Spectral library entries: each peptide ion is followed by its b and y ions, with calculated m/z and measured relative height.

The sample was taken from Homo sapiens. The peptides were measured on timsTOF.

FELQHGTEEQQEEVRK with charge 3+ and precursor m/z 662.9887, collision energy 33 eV
(277.1183,100) [b2]
(390.2024,34) [b3]
(394.7167,58) [y6++]
(458.7460,40) [y7++]
(518.2609,21) [b4]
(531.3250,68) [y4]
(655.3198,41) [b5]
(660.3675,19) [y5]
(664.2993,8) [b11++]
(666.8231,68) [y11++]
(735.3526,16) [y12++]
(788.4261,33) [y6]
(799.3819,68) [y13++]
(813.3890,28) [b7]
(855.9239,80) [y14++]
(920.9266,43) [b15++]
(942.4316,30) [b8]
(1045.5272,14) [y8]
(1071.4741,50) [b9]

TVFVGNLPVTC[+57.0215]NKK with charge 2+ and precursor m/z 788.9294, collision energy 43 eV
(348.1918,59) [b3]
(389.2507,21) [y3]
(504.2816,85) [b5]
(549.2814,59) [y4]
(618.3246,69) [b6]
(650.3290,58) [y5]
(731.4086,59) [b7]
(749.3975,33) [y6]
(828.4614,48) [b8]
(846.4502,100) [y7]
(959.5342,27) [y8]
(1073.5771,99) [y9]
(1130.5986,91) [y10]
(1376.7355,38) [y12]

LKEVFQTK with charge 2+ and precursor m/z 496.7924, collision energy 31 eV
(371.2289,100) [b3]
(376.2191,34) [y3]
(523.2875,58) [y4]
(622.3559,97) [y5]
(751.3985,51) [y6]
(879.4935,38) [y7]

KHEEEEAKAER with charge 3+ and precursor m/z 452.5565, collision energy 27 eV
(304.1616,83) [y2]
(375.1987,100) [y3]
(395.2037,84) [b3]
(481.2329,91) [y8++]
(503.2936,53) [y4]
(545.7542,96) [y9++]
(574.3307,63) [y5]
(614.2836,84) [y10++]
(703.3734,91) [y6]
(832.4159,59) [y7]
(853.3687,20) [b7]
(961.4585,51) [y8]
(1090.5011,18) [y9]

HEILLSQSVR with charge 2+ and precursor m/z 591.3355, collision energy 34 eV
(175.1190,15) [y1]
(267.1088,28) [b2]
(361.2194,18) [y3]
(380.1928,43) [b3]
(489.2780,10) [y4]
(493.2769,33) [b4]
(576.3100,58) [y5]
(606.3610,12) [b5]
(689.3940,68) [y6]
(693.3930,13) [b6]
(802.4781,100) [y7]
(821.4516,7) [b7]
(908.4836,6) [b8]
(915.5622,74) [y8]
(1007.5520,8) [b9]
(1044.6047,49) [y9]

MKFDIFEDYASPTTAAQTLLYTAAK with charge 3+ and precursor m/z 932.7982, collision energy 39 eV
(504.7899,85) [y9++]
(595.2654,95) [b9++]
(635.3221,25) [b5]
(674.2999,95) [b11++]
(725.4010,100) [y14++]
(768.9171,99) [y15++]
(779.4662,43) [y7]
(823.8740,59) [b14++]
(880.5139,100) [y8]
(1008.5724,77) [y9]
(1079.6095,77) [y10]
(1260.5605,54) [b10]
(1347.5925,22) [b11]

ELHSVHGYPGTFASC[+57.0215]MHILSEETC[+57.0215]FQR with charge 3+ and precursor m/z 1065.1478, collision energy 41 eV
(467.2249,43) [b4]
(566.2933,100) [b5]
(610.2766,9) [y4]
(703.3522,39) [b6]
(710.3379,51) [y11++]
(711.3243,79) [y5]
(822.3672,48) [b15++]
(840.3669,64) [y6]
(934.9080,81) [y15++]
(1069.5010,83) [b19++]
(1136.0032,61) [y19++]
(1292.5834,23) [b23++]
(1314.5751,50) [y22++]

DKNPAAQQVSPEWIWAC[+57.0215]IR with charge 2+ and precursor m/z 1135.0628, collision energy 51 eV
(358.1721,75) [b3]
(448.2337,67) [y3]
(519.2708,27) [y4]
(597.2991,51) [b6]
(705.3501,100) [y5]
(725.3577,86) [b7]
(818.4341,94) [y6]
(853.4163,46) [b8]
(952.4847,33) [b9]
(1039.5167,96) [b10]
(1136.5695,69) [b11]
(1230.6089,20) [y9]
(1265.6121,44) [b12]
(1317.6409,35) [y10]
(1416.7092,40) [y11]

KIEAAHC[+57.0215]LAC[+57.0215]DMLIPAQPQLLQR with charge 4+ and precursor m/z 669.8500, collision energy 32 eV
(377.7321,82) [y6++]
(441.7614,59) [y7++]
(513.3031,28) [b5]
(525.8064,53) [y9++]
(529.3456,14) [y4]
(577.7759,56) [b10++]
(582.3484,100) [y10++]
(635.2894,81) [b11++]
(650.3621,25) [b6]
(657.4042,52) [y5]
(700.8096,57) [b12++]
(754.4570,87) [y6]
(757.3516,50) [b13++]
(810.3927,15) [b7]
(813.8937,49) [b14++]
(882.5156,49) [y7]
(923.4767,29) [b8]
(953.5527,49) [y8]
(961.9679,41) [b17++]
(1050.6055,53) [y9]
(1163.6896,7) [y10]